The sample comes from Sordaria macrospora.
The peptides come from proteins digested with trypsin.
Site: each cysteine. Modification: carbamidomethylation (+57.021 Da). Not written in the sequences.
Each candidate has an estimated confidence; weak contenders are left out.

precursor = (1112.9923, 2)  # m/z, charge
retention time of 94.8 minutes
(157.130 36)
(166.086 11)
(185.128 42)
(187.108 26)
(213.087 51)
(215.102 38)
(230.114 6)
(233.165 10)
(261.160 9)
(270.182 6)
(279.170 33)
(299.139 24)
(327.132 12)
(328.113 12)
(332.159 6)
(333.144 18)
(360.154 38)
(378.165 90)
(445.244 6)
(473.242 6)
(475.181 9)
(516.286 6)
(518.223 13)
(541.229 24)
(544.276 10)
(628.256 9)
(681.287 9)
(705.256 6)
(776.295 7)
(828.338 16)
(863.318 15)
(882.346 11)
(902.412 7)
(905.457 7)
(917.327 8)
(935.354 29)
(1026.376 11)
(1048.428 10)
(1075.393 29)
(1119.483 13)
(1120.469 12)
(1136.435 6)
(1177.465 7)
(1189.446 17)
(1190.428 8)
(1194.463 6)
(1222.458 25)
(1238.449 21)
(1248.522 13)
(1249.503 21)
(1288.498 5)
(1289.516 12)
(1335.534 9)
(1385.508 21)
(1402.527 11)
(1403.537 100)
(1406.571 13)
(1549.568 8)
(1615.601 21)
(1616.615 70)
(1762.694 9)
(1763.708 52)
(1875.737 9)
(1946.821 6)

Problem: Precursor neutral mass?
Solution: Using (m/z − 1.00728) × 2, the mass is 2223.970 Da.

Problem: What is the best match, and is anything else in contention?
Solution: DVYYSAEGCDKDPDFIAIF (prob. 99%)

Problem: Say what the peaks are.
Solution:
mz,ion
166.086,y1
187.108,a2
215.102,b2
261.160,y2-H2O
279.170,y2
328.113,int DPD
360.154,b3-H2O
378.165,b3
473.242,int PDFI
475.181,int DPDF
541.229,b4
544.276,int PDFIA
628.256,b5
681.287,b6-H2O
828.338,b7
1288.498,b11
1385.508,b12-H2O
1403.537,b12
1615.601,b14
1762.694,b15
1946.821,b17

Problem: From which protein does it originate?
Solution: Uncharacterized protein (SMACR_05495, A0A8S8ZTU5), residues 185 to 203.

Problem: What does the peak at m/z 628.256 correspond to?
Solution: Peak at m/z 628.256, assigned b5: the first 5 residues (DVYYS), charge 1+.